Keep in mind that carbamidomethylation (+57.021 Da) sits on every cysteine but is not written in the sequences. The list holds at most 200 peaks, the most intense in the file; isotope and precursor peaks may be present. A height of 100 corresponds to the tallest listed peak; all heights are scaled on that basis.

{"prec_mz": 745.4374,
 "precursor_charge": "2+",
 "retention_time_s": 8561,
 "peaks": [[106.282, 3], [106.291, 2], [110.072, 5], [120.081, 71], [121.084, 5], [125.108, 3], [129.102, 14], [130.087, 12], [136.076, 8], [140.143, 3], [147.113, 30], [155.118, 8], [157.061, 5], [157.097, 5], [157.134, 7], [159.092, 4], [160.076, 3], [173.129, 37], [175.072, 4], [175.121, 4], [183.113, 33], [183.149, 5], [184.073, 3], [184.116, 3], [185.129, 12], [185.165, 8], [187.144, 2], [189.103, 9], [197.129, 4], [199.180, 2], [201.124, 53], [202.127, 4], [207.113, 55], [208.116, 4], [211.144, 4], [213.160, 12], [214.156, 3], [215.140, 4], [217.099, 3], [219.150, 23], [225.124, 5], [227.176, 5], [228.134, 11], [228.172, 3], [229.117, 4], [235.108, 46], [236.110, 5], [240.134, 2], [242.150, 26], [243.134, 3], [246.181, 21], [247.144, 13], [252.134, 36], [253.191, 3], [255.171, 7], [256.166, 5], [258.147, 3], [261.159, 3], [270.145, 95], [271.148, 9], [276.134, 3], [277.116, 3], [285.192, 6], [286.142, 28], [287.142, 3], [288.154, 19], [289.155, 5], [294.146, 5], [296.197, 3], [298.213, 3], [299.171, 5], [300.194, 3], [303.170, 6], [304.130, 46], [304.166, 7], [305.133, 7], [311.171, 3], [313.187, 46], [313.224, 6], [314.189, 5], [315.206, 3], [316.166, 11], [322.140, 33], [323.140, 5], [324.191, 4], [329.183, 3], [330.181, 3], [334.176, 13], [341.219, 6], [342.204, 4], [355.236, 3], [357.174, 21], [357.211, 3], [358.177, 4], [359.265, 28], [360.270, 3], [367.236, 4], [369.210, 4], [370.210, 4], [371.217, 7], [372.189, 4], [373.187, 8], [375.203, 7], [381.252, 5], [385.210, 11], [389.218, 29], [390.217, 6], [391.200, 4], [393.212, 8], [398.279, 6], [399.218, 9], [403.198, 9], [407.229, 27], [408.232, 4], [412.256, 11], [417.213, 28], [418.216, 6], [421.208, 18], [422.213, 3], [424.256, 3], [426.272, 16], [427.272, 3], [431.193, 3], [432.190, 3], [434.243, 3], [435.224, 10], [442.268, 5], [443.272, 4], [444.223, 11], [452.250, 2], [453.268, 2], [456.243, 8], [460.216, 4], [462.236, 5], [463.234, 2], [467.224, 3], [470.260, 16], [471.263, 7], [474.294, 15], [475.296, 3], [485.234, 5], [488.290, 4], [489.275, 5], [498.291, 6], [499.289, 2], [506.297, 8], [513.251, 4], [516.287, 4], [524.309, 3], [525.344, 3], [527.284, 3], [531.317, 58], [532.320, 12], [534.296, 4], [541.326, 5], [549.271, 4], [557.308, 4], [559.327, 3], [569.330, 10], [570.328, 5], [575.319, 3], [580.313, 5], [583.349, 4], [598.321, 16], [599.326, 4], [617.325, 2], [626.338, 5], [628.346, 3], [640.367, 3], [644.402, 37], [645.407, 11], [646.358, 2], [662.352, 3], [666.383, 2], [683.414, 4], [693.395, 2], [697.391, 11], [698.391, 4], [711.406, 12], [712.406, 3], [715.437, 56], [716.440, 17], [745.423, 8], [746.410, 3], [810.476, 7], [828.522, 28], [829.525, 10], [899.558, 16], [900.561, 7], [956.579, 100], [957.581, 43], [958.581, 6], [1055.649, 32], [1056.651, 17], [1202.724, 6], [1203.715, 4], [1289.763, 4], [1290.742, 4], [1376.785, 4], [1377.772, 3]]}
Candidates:
1. LSSFVGAIAIGDLVK | 0.99
Precursor error: +3.4 ppm; Backbone bonds with an ion: 14 of 14
Peak assignments:
mz,ion
956.579,y_10
270.145,b_3-H2O
120.081,imm F
531.317,y_5
715.437,y_7
207.113,internal SF-CO
201.124,b_2
235.108,internal SF
304.130,internal SSF-H2O
313.187,internal GAIA
957.581,y_10 13C
173.129,a_2
644.402,y_6
322.140,internal SSF
183.113,b_2-H2O
1055.649,y_11
147.113,y_1
359.265,y_3
828.522,y_8
417.213,b_4-H2O
286.142,internal IGD
407.229,a_4
242.150,internal GAI
219.150,internal FV-CO
246.181,y_2
288.154,b_3
421.208,internal SSFV
716.440,y_7 13C
1056.651,y_11 13C
899.558,y_9
474.294,y_4
129.102,y_1-H2O
247.144,internal FV
334.176,internal SFV
185.129,internal AI
130.087,y_1-NH3
532.320,y_5 13C
213.160,internal LV
385.210,internal GDLV
228.134,internal VGA
316.166,internal SFV-H2O
645.407,y_6 13C
435.224,b_4
829.525,y_8 13C
271.148,b_3-H2O 13C
506.297,a_5
185.165,internal LV-CO
900.561,y_9 13C
375.203,internal FVGA
304.166,internal FVG
157.134,internal AI-CO
305.133,internal SSF-H2O 13C
1202.724,y_12
958.581,y_10 13C2
341.219,internal VGAI
418.216,b_4-H2O 13C
256.166,internal AIA
289.155,b_3 13C
157.061,internal SS-H2O
157.097,internal VG
323.140,internal SSF 13C
236.110,internal SF 13C
121.084,imm F 13C
314.189,internal GAIA 13C
1289.763,y_13
408.232,a_4 13C
208.116,internal SF-CO 13C
534.296,b_5
229.117,internal DL
202.127,b_2 13C
1376.785,y_14
391.200,internal SFVG
175.072,internal SS
516.287,b_5-H2O
422.213,internal SSFV 13C
217.099,internal SF-H2O
360.270,y_3 13C
355.236,internal IAIG
228.172,y_2-H2O
662.352,b_7
184.116,b_2-H2O 13C
475.296,y_4 13C
298.213,internal IAI
287.142,internal IGD 13C

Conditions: Species listed for the study: Caenorhabditis elegans and Homo sapiens. Proteins were cut into peptides with trypsin. Recorded with HCD fragmentation (instrument: Q Exactive HF).